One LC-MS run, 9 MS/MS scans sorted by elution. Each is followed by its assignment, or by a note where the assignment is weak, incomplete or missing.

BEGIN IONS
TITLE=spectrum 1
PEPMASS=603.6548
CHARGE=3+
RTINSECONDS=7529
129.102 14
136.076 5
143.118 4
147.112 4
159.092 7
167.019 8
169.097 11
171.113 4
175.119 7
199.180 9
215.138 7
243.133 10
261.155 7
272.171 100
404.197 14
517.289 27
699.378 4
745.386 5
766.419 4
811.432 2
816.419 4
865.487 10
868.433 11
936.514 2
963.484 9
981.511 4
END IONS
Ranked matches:
1) VAVFHQGEIQQIADPR with an M+1 precursor, 90%
Modified residues: none
Intensity explained: 52%
Neutral mass: 1807.943 Da (M+1 peak)
Peak identities:
ion	m/z
y2+	272.171
b8+	868.433
internal EI	243.133
y1+	175.119
internal EI-CO	215.138
b2+	171.113
b9+	981.511
y6+	699.378
a2+	143.118

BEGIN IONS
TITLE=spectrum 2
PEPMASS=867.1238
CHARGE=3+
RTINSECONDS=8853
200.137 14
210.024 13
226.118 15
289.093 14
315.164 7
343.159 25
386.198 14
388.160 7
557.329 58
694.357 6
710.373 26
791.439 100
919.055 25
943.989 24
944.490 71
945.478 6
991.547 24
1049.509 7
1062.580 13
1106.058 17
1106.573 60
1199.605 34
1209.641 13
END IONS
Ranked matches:
1) AKDAPQVPHQSDLFASLPHPAIEK with an M+3 precursor, 75%
2) AKGEPQVPHQSDLFASLPHPAIEK with an M+3 precursor, 10%
The fragments do not clearly separate these candidates.
Neutral mass: 2598.350 Da (M+3 peak)
Peak identities for the leading candidate:
ion	m/z
y7+	791.439
b9+	944.490
y5+	557.329
b7+	710.373
y17++	943.989
y9+	991.547
y20++	1106.058
internal PQ	226.118
b4+	386.198
b2+	200.137
y11+	1209.641
y10+	1062.580
b3+	315.164
b13++	694.357

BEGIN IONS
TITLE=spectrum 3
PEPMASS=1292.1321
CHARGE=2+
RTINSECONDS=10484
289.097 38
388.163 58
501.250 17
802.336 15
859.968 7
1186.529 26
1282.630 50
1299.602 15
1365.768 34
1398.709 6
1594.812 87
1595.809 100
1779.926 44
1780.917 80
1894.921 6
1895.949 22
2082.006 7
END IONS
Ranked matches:
1) C(+57.02)QVLGENGKPVTLSMGC(+57.02)YGIGVSR with an M+1 precursor, 75%
2) C(+57.02)QVLGENGKPVTLAM(+15.99)GC(+57.02)YGIGVSR with an M+1 precursor, 15%
The fragments do not clearly separate these candidates.
Neutral mass: 2582.250 Da (M+1 peak)
Peak identities for the leading candidate:
ion	m/z
b3+	388.163
precursor-H2O++	1282.630
b2+	289.097
y11+	1186.529
y18+	1895.949
b4+	501.250
y12+	1299.602
y20+	2082.006

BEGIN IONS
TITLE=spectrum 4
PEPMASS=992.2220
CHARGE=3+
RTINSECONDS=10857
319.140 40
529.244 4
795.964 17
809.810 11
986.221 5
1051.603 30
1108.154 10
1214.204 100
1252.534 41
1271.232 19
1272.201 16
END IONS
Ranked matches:
1) GFNLNPDLGVNLKPMLRPVLKPATPDR with an M+2 precursor, 60%
Neutral mass: 2973.644 Da (M+2 peak)
Peak identities:
ion	m/z
y22++	1214.204
b3+	319.140
y19++	1051.603
y23++	1271.232
y14++	795.964
y20++	1108.154
b5-NH3+	529.244

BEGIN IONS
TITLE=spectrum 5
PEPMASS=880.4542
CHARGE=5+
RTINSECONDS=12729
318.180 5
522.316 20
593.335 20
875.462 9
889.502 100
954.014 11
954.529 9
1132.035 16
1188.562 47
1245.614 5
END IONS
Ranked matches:
1) GFLFPEHTYFHRVEPFEGANIEPAALEFTGIKLDHPLR with an M+3 precursor, 60%
Neutral mass: 4397.235 Da (M+3 peak)
Peak identities:
ion	m/z
y16++	889.502
b20++	1188.562
y16+++	593.335
y4+	522.316
y17++	954.014
b3+	318.180

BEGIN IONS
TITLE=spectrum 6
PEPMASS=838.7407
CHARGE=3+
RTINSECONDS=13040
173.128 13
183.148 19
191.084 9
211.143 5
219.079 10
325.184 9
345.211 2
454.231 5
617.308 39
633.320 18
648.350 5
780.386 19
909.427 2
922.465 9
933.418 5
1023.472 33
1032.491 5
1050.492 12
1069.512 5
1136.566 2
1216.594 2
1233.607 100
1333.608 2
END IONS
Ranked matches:
1) SMMSVQSSLVMVPINEFGTEAQK with an M+1 precursor, 90%
Modified residues: none
Intensity explained: 88%
Neutral mass: 2513.200 Da (M+1 peak)
Peak identities:
ion	m/z
y11+	1233.607
y11++	617.308
y9+	1023.472
y7+	780.386
internal PI-CO	183.148
y6+	633.320
b10+	1050.492
b2+	219.079
internal PIN	325.184
a2+	191.084
b9-H2O+	933.418
b10-H2O+	1032.491
internal PI	211.143
internal PINE	454.231
y8+	909.427
y10+	1136.566

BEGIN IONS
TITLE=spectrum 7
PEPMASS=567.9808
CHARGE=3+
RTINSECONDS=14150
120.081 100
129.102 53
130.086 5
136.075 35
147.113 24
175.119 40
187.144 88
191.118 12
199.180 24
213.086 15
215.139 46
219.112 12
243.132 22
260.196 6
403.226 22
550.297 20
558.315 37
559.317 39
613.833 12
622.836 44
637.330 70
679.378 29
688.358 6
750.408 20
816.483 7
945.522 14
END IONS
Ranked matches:
1) ETLLEAVEGIKEELK with an M+1 precursor, 99%
Modified residues: none
Intensity explained: 31%
Neutral mass: 1700.921 Da (M+1 peak)
Peak identities:
ion	m/z
y1-H2O+	129.102
y11++	622.836
y10++	558.315
y12++	679.378
y1+	147.113
b2-H2O+	213.086
y8+	945.522
y11-H2O++	613.833
y7+	816.483
y2+	260.196
y1-NH3+	130.086

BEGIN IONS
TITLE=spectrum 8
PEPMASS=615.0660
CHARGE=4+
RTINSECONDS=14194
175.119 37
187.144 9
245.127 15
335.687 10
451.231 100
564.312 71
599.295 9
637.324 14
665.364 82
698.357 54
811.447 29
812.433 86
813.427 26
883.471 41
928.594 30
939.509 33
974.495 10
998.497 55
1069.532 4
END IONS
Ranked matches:
1) LYHGQVIAGFAGATADAFTLFER with an M+2 precursor, 99%
Modified residues: none
Intensity explained: 84%
Neutral mass: 2456.235 Da (M+2 peak)
Peak identities:
ion	m/z
y3+	451.231
y6+	812.433
y5+	665.364
y4+	564.312
y8+	998.497
b6+	698.357
y7+	883.471
y1+	175.119
b9+	939.509
b7+	811.447
b5+	599.295
y9+	1069.532

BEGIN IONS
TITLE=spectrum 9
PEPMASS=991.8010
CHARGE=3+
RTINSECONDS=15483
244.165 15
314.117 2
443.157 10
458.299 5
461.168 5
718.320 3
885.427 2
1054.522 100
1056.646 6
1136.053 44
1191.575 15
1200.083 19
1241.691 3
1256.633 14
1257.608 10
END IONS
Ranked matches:
1) EMAELQYPQIYVDDLFSDADRIANR with an M+1 precursor, 60%
Neutral mass: 2972.381 Da (M+1 peak)
Peak identities:
ion	m/z
y18++	1054.522
y19++	1136.053
y20++	1200.083
y20-NH3++	1191.575
y21++	1256.633
b4-H2O+	443.157
b4+	461.168
y15++	885.427
b3-H2O+	314.117

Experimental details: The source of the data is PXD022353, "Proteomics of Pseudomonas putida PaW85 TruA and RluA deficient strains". The sample was prepared from Pseudomonas putida KT2440. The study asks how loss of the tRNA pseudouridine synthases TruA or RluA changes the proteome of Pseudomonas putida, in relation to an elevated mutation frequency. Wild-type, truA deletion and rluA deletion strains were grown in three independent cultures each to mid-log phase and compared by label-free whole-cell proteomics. The sample: strain: PaW85 (KT2440 isogenic); material: whole cells; genotype: truA deletion; medium: M9 glucose + casamino acids; time: mid-log phase. Proteolytic enzyme: trypsin. The mass spectrometer was LTQ Orbitrap XL.